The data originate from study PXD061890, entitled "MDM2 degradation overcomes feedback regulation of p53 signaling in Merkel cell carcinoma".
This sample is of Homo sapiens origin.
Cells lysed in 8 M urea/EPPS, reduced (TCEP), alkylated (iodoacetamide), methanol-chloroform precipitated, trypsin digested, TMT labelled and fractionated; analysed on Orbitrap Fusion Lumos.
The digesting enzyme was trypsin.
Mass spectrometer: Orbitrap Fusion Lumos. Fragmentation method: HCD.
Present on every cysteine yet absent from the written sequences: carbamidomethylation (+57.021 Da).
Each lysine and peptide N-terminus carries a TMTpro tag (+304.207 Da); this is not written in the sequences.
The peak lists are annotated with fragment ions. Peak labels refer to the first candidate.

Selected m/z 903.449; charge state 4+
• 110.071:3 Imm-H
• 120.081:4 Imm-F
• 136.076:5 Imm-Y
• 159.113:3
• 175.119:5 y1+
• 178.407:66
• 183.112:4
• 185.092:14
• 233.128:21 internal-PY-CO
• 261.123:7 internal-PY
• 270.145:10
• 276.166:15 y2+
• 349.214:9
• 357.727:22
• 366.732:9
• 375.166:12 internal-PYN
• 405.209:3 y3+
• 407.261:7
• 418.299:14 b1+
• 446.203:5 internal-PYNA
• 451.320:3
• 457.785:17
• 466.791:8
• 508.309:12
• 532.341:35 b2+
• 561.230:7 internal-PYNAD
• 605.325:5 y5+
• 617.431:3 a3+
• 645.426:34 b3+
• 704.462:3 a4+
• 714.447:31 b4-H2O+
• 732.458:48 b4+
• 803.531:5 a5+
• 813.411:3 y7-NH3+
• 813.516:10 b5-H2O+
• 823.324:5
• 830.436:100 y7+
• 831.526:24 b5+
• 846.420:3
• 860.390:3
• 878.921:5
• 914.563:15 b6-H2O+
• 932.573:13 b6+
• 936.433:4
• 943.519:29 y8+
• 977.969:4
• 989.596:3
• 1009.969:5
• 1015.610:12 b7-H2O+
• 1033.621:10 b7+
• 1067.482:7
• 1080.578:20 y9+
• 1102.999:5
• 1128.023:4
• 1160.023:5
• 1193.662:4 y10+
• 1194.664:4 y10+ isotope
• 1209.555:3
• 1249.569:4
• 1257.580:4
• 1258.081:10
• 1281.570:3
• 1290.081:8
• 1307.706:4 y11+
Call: LNLSVTTPYNADFDGDEM(ox)NLHLPQSLETR (near certain, 99%)
Elemental formula: C150[13C]7H245N39[15N]2O54S
Monoisotopic mass: 3609.7582 Da
Bond coverage: 16 of 28
Neutral mass: 3609.767 Da
Residues the ladder does not order: P8-M18, P23-Q24, S25-L26